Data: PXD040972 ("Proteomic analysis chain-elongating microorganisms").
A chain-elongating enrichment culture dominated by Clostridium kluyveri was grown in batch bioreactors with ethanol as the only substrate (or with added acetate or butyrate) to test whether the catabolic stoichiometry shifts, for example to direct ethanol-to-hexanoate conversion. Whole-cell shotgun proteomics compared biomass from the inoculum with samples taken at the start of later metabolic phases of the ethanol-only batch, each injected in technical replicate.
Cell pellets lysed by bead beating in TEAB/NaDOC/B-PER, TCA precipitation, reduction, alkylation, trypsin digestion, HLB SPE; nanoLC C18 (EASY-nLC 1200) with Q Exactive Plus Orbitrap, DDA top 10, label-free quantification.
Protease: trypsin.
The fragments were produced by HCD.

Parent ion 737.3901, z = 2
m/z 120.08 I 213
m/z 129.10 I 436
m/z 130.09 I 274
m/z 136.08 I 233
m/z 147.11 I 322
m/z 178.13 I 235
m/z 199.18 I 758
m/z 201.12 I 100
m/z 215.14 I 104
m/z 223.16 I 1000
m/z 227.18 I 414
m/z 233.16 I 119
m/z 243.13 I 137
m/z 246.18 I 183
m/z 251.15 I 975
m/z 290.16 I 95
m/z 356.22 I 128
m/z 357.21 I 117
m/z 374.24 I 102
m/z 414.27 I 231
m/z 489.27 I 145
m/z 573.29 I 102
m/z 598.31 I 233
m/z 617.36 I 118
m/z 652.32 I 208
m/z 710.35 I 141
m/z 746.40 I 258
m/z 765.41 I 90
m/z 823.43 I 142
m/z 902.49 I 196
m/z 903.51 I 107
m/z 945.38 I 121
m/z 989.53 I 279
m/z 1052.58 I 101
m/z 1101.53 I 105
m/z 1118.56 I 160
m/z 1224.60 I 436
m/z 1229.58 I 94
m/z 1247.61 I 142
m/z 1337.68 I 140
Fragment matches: [(199.18, "a2"), (129.10, "y1-H2O"), (227.18, "b2"), (147.11, "y1"), (989.53, "y10"), (130.09, "y1-NH3"), (746.40, "y7"), (902.49, "y9"), (246.18, "y2"), (1118.56, "y11"), (1247.61, "y12"), (617.36, "y6"), (357.21, "TGVV internal")]
Peptide call: LLEESGVENTGVVK
How sure: 99%
PTMs: none
Formula: C63H108N16O24
Calculated mass: 1472.7722 Da
Precursor mass error: -4.5 ppm
Share of listed intensity explained: 39%
Cleavages seen: 8 of 13
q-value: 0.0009
Measured neutral mass: 1472.766 Da
Residues the ladder does not order: G6-V7, N9-V12
Further peaks fit a co-eluting peptide: HLTTEQIYDQVK (2+, m/z 737.88): b2 251.15, y3 374.24, y4 489.27, b6 710.35, b7 823.43, b9 1101.53, y10 1224.60, b10 1229.58